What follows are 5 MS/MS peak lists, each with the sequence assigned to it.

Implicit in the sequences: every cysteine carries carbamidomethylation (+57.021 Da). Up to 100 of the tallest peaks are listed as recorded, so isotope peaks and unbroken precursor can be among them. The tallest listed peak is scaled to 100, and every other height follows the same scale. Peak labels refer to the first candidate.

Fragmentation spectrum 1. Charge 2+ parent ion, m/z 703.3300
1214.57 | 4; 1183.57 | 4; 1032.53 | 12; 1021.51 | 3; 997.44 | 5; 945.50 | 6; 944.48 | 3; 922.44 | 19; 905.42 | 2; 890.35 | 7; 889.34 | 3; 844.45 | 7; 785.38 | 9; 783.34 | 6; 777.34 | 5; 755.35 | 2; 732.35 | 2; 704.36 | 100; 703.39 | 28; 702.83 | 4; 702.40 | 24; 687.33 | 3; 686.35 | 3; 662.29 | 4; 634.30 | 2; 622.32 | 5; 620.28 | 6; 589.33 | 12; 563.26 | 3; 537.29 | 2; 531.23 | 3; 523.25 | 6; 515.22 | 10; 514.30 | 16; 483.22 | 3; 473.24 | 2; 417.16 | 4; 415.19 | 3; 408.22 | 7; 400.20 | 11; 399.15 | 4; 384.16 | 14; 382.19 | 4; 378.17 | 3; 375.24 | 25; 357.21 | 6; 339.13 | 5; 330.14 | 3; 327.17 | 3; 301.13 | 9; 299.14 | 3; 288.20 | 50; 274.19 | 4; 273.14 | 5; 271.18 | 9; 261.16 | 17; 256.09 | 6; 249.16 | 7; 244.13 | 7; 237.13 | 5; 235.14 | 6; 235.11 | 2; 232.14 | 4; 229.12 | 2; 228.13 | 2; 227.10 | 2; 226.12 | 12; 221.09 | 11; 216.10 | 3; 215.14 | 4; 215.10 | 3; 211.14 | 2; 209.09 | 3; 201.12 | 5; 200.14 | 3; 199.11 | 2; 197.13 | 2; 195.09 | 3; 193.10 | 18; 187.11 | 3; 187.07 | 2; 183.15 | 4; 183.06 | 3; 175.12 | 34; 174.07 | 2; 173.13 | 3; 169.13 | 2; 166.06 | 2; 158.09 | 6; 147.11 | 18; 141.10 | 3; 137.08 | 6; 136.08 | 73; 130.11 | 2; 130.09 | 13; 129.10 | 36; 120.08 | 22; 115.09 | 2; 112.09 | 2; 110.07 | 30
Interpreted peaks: 147.11 (y1 +K); 261.16 (y2 +N); 408.22 (y3 +F); 523.25 (y4 +D); 622.32 (y5 +V); 785.38 (y6 +Y); 922.44 (y7 +H); 1021.51 (y8 +V); 221.09 (b2 +GY); 384.16 (b3 +Y); 483.22 (b4 +V); 620.28 (b5 +H); 783.34 (b6 +Y); 997.44 (b8 +VD); 129.10 (y1-18); 130.09 (y1-17); 244.13 (y2-17); 905.42 (y7-17); 193.10 (a2); 755.35 (a6); 702.83 (precursor^2); 378.17 (internal-YVD); 400.20 (internal-YVH); 515.22 (internal-HYVD); 563.26 (internal-YYVH); 110.07 (imm H); 120.08 (imm F); 136.08 (imm Y); 130.11 (y1-18 iso1); 137.08 (imm Y iso1)
Suggested sequence: GYYVHYVDFNK picked at isotope +1 (confidence 0.90)
Share of listed intensity explained: 41%
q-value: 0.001

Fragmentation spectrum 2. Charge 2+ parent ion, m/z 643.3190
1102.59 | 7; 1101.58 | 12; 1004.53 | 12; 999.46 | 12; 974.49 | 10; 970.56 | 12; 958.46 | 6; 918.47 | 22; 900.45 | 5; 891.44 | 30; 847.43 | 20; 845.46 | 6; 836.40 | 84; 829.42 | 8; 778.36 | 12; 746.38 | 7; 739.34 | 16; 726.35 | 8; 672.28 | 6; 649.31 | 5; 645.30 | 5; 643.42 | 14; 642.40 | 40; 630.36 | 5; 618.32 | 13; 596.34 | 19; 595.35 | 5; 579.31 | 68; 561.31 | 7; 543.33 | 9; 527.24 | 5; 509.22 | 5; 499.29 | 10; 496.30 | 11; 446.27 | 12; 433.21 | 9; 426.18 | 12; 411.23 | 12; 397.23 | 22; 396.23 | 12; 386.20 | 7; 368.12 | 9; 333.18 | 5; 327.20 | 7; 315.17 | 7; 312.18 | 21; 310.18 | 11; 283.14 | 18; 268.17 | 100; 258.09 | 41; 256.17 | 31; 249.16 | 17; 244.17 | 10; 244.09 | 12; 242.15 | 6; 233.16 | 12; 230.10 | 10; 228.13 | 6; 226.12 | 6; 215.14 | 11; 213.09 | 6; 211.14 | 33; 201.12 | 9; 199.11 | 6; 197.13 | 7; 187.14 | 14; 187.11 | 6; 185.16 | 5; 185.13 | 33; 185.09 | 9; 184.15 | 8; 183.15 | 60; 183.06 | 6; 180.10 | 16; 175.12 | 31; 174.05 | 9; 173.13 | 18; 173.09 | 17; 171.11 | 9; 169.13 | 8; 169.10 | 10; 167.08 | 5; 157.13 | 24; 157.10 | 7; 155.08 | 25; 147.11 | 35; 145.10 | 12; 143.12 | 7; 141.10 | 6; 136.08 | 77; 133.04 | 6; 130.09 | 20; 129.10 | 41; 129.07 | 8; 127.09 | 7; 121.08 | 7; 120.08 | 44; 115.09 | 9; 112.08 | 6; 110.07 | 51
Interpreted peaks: 147.11 (y1 +K); 310.18 (y2 +Y); 411.23 (y3 +T); 579.31 (y5 +PA); 739.34 (y6 +C); 836.40 (y7 +P); 999.46 (y8 +Y); 173.09 (b2 +AT); 129.10 (y1-18); 130.09 (y1-17); 561.31 (y5-18); 155.08 (b2-18); 268.17 (b3-18); 145.10 (a2); 426.18 (internal-PCPA); 133.04 (imm C(cam)); 136.08 (imm Y)
Suggested sequence: ATLYPCPATYK picked at isotope +1 (confidence 0.99)
Share of listed intensity explained: 33%
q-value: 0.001

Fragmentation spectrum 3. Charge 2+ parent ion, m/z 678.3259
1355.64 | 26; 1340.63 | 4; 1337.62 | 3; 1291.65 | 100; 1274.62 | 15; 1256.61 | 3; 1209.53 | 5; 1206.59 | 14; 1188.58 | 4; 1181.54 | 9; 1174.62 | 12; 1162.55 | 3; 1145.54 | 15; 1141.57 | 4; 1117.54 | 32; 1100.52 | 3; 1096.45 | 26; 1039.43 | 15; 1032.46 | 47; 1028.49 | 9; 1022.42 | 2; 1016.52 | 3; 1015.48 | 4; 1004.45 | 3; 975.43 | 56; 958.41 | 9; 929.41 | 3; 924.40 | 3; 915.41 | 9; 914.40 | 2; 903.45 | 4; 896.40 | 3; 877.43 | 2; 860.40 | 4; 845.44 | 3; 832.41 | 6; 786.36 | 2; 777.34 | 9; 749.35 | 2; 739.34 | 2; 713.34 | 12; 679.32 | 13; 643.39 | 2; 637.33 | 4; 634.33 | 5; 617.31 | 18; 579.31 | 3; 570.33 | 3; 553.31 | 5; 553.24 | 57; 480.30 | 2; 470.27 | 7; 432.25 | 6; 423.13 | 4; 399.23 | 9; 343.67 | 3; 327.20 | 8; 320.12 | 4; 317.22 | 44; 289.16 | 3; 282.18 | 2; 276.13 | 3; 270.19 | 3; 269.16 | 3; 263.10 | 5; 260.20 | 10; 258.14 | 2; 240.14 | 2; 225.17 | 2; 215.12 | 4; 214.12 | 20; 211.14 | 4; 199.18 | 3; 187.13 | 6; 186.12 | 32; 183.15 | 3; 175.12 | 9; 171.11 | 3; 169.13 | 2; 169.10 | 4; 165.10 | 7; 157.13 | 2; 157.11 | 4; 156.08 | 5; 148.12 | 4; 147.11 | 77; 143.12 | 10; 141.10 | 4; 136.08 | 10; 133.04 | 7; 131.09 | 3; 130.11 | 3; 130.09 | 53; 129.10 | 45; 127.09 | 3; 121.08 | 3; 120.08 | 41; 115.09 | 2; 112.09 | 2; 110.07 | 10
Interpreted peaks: 147.11 (y1 +K); 260.20 (y2 +I); 317.22 (y3 +G); 432.25 (y4 +D); 579.31 (y5 +F); 739.34 (y6 +C); 270.19 (b2 +RL); 399.23 (b3 +E); 470.27 (b4 +A); 617.31 (b5 +M[Oxidation]); 777.34 (b6 +C); 924.40 (b7 +F); 1039.43 (b8 +D); 1096.45 (b9 +G); 1209.53 (b10 +I); 129.10 (y1-18); 130.09 (y1-17); 1181.54 (y10-18); 553.31 (b5-64); 713.34 (b6-64); 860.40 (b7-64); 975.43 (b8-64); 1022.42 (b8-17); 1032.46 (b9-64); 1145.54 (b10-64); 749.35 (a6); 1355.64 (precursor); 320.12 (internal-FDG); 423.13 (internal-CFD); 112.09 (imm R-17); 120.08 (imm F); 133.04 (imm C(cam)); 121.08 (imm F iso1); 130.11 (y1-18 iso1); 131.09 (y1-17 iso1); 148.12 (y1 iso1)
Suggested sequence: RLEAM[Oxidation]CFDGIK (confidence 0.99)
Share of listed intensity explained: 53%
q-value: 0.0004
Specificity: one end was not made by the enzyme

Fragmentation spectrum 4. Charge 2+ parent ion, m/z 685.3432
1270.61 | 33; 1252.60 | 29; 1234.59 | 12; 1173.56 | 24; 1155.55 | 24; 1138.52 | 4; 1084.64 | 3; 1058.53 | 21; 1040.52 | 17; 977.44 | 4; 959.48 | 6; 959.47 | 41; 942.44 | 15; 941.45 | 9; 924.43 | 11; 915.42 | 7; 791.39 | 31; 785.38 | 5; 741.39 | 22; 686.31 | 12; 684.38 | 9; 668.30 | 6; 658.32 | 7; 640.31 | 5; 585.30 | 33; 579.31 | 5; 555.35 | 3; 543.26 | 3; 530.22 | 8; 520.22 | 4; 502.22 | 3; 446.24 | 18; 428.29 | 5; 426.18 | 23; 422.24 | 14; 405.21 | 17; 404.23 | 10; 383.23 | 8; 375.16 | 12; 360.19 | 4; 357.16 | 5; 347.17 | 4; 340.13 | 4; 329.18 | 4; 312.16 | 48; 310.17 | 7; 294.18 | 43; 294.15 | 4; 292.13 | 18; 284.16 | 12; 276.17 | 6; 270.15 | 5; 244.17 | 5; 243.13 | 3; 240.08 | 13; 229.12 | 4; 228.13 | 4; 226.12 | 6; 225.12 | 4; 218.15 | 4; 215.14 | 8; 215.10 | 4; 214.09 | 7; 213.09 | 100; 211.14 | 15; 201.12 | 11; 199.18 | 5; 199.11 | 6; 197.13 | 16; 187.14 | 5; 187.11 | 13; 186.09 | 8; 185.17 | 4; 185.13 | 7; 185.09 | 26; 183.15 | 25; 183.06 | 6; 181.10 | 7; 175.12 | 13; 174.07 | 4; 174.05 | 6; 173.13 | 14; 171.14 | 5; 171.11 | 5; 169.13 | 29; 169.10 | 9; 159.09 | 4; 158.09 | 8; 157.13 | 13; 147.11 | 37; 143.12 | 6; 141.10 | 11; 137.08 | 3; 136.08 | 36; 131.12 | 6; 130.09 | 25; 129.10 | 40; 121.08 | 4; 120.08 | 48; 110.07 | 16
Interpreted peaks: 147.11 (y1 +K); 294.18 (y2 +F); 422.24 (y3 +Q); 585.30 (y4 +Y); 741.39 (y6 +GV); 959.47 (y7 +W[Dioxidation]); 1058.53 (y8 +V); 1173.56 (y9 +D); 1270.61 (y10 +P); 197.13 (b2 +VP); 312.16 (b3 +D); 785.38 (b7); 129.10 (y1-18); 130.09 (y1-17); 276.17 (y2-18); 404.23 (y3-18); 405.21 (y3-17); 942.44 (y7-17); 1155.55 (y9-18); 1252.60 (y10-18); 294.15 (b3-18); 668.30 (b6-18); 169.13 (a2); 284.16 (a3); 185.09 (internal-PD-28); 187.11 (internal-DV-28); 213.09 (internal-PD); 215.10 (internal-DV); 292.13 (internal-YQ); 375.16 (internal-VW[Dioxidation]G); 530.22 (internal-PDVW[Dioxidation]); 686.31 (internal-PDVW[Dioxidation]GV); 120.08 (imm F); 136.08 (imm Y); 159.09 (imm W); 121.08 (imm F iso1); 137.08 (imm Y iso1); 214.09 (internal-PD iso1)
Suggested sequence: VPDVW[Dioxidation]GVYQFK (confidence 0.90)
Share of listed intensity explained: 63%
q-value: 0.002

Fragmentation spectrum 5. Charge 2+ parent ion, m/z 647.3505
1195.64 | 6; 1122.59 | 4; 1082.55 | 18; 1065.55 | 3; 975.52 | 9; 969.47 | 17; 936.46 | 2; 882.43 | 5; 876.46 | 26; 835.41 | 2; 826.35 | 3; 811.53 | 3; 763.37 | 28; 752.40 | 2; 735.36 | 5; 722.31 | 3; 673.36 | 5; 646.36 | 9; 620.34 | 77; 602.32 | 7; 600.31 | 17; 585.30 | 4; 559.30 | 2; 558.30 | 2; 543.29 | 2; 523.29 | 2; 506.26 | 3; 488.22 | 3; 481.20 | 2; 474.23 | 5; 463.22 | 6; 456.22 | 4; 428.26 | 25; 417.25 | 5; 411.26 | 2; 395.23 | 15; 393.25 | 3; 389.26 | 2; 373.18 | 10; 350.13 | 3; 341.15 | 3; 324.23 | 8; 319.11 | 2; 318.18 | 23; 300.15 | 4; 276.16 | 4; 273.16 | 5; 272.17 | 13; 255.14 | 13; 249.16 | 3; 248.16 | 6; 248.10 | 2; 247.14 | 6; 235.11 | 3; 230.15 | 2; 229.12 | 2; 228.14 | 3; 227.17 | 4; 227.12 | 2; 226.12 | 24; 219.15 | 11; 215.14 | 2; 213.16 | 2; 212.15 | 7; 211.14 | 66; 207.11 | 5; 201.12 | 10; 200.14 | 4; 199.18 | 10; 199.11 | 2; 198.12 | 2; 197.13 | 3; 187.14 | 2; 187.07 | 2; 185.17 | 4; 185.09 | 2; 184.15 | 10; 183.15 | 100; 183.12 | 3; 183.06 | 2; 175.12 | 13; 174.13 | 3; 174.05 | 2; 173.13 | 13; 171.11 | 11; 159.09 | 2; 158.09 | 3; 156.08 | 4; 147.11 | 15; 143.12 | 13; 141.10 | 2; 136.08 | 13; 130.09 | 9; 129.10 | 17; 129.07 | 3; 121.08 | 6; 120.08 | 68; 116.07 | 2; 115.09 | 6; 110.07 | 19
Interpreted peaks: 175.12 (y1 +R); 272.17 (y2 +P); 428.26 (y4 +GV); 543.29 (y5 +D); 600.31 (y6 +G); 763.37 (y7 +Y); 876.46 (y8 +L); 975.52 (y9 +V); 1122.59 (y10 +F); 171.11 (b2 +GI); 318.18 (b3 +F); 417.25 (b4 +V); 158.09 (y1-17); 255.14 (y2-17); 373.18 (y7-18^2); 143.12 (a2); 389.26 (a4); 120.08 (imm F); 136.08 (imm Y); 121.08 (imm F iso1)
Suggested sequence: GIFVLYGDGVPR picked at isotope +1 (confidence 0.90)
Share of listed intensity explained: 32%
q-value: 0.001
Probably mixed in: PLLSFDPQFTK (2+, m/z 646.85): 147.11 (y1); 211.14 (b2); 248.16 (y2); 324.23 (b3); 395.23 (y3); 411.26 (b4); 523.29 (y4); 620.34 (y5); 673.36 (b6); 735.36 (y6); 882.43 (y7); 969.47 (y8); 1082.55 (y9); 1195.64 (y10)

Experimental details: Organisms in this study: Spodoptera frugiperda and Trichoplusia ni. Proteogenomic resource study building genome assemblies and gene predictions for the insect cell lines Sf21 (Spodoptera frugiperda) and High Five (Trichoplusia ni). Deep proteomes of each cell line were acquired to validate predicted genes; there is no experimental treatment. The digest was prepared with trypsin. Where isotope peaks gave a fragment's charge, it was converted to its singly charged m/z.